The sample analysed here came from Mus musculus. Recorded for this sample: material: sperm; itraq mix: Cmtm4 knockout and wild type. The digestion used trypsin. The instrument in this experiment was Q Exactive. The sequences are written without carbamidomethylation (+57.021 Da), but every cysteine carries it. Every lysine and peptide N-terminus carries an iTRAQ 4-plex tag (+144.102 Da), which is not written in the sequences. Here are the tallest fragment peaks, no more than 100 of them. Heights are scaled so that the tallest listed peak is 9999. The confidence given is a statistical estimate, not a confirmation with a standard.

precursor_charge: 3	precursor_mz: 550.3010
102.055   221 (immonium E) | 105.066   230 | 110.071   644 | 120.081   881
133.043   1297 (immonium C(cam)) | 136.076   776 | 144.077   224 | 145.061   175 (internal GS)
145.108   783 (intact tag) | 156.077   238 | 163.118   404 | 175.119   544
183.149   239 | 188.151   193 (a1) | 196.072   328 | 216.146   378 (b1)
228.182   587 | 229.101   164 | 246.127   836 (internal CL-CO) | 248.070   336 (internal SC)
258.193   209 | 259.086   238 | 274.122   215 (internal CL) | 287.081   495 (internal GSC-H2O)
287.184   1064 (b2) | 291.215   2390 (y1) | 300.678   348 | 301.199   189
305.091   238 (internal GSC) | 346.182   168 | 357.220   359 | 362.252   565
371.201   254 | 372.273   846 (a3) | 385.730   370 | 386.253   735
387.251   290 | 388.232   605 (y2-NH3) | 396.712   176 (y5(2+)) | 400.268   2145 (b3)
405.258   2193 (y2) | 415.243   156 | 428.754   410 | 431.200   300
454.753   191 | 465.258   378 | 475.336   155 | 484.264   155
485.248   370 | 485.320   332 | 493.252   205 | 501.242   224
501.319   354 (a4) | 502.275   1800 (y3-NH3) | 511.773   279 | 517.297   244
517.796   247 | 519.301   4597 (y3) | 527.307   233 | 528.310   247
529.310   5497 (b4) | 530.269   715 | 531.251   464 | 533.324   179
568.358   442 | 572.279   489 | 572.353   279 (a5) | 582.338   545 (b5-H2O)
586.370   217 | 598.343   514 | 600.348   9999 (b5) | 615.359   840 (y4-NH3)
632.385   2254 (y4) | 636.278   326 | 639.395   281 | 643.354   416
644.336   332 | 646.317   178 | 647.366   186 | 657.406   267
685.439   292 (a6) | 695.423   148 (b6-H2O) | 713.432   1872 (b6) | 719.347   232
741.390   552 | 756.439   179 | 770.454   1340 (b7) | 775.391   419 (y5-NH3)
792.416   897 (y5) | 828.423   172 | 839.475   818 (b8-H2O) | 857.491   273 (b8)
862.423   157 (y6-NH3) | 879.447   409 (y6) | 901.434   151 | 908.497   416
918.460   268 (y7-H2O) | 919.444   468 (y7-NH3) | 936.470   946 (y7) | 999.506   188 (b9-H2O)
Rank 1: AALEALGSCLNNK (99%)
Elemental formula: C64[13C]6H121N19[15N]2O22S
Monoisotopic mass: 1647.8858 Da
Explained intensity: 71%
Bond coverage: 12 of 12
Protein match: Serine hydroxymethyltransferase, mitochondrial (Shmt2, Q9CZN7)
Protein positions: 83-95
Protein's organism: Mus musculus